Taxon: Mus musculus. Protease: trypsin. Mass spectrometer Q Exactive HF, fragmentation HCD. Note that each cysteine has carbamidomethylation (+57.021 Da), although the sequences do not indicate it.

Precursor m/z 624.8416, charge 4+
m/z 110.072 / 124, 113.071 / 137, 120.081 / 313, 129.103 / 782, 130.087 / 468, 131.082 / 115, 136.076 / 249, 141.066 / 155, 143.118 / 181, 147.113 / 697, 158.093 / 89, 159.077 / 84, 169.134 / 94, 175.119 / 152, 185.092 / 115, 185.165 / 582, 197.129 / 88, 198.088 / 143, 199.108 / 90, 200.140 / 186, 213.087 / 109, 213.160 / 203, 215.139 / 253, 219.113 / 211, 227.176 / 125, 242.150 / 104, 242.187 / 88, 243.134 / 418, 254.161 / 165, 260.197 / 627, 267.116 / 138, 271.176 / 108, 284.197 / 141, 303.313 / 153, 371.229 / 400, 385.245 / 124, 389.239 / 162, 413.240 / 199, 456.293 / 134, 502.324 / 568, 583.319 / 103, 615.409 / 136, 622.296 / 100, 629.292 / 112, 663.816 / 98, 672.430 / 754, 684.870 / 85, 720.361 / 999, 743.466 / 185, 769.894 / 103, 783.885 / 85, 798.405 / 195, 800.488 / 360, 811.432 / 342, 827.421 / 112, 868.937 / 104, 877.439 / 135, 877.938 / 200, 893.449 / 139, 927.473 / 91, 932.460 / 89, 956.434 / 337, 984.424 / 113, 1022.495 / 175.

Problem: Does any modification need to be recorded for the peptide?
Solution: No, nothing to report.

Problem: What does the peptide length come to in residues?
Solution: 23 amino acid residues.

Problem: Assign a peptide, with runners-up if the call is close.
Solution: {"IVSRPEELREDDVGTGAGLLEIK": "99%"}

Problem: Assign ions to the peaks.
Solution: {"147.11": "y1 +K", "260.20": "y2 +I", "389.24": "y3 +E", "502.32": "y4 +L", "615.41": "y5 +L", "672.43": "y6 +G", "743.47": "y7 +A", "800.49": "y8 +G", "213.16": "b2 +IV", "456.29": "b4 +SR", "811.43": "b7 +PEE", "720.36": "b12^2", "769.89": "b13^2 +V", "798.41": "b14^2 +G", "877.44": "b16^2 +TG", "129.10": "y1-H2O", "130.09": "y1-NH3", "242.19": "y2-H2O", "371.23": "y3-H2O", "932.46": "b18-H2O^2", "185.17": "a2", "131.08": "internal GT-CO", "141.07": "internal GT-H2O", "159.08": "internal GT", "215.14": "internal EL-CO", "227.18": "internal LL", "242.15": "internal AGL", "243.13": "internal EL", "254.16": "internal RP", "284.20": "internal GLL", "413.24": "internal GLLE", "877.94": "b16^2 iso1"}

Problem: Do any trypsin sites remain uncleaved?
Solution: Number missed: 1, directly after R9.

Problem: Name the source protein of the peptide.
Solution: T-complex protein 1 subunit gamma (Cct3, P80318), residues 331 to 353.

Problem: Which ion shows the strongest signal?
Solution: Peak m/z 720.361 -> b12^2: the first 12 residues (IVSRPEELREDD), charge 2+.

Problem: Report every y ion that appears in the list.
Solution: y1, y2, y3, y4, y5, y6, y7 and y8.